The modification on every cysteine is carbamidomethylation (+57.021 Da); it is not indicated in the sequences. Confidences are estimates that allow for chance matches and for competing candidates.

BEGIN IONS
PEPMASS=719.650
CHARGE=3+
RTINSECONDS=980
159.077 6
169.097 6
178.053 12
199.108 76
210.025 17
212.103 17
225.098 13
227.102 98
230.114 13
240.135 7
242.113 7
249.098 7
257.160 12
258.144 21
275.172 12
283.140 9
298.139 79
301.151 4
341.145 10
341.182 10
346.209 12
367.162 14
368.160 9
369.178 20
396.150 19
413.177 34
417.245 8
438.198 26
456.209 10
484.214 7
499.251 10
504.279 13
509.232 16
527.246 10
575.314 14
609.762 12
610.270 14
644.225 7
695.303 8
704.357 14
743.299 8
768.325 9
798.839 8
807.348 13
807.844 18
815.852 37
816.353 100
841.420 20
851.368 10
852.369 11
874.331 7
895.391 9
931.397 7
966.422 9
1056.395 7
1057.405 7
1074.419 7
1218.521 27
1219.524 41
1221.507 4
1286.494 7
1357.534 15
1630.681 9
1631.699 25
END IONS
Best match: AFPEHFTYEPNEADAAQGY
Confidence: 30%
Other contenders: another sequence or form (70%)
Ions assigned: {"y3": 367.162, "y4": 438.198, "y5": 509.232, "b10++": 610.270, "y7": 695.303, "b14-H2O++": 815.852, "b15-H2O++": 851.368, "b10": 1219.524, "b14-H2O": 1630.681}

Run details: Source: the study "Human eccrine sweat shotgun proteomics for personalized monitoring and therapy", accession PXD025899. Species: Homo sapiens. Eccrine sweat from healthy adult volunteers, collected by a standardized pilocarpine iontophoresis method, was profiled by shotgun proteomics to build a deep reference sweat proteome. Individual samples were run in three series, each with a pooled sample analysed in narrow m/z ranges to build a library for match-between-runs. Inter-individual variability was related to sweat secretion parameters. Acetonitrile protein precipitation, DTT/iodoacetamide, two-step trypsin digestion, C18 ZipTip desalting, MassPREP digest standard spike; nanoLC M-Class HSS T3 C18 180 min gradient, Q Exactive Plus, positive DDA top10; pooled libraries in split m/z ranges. Digestion protease: trypsin. Mass spectrometer: Q Exactive Plus. Fragmentation method: HCD.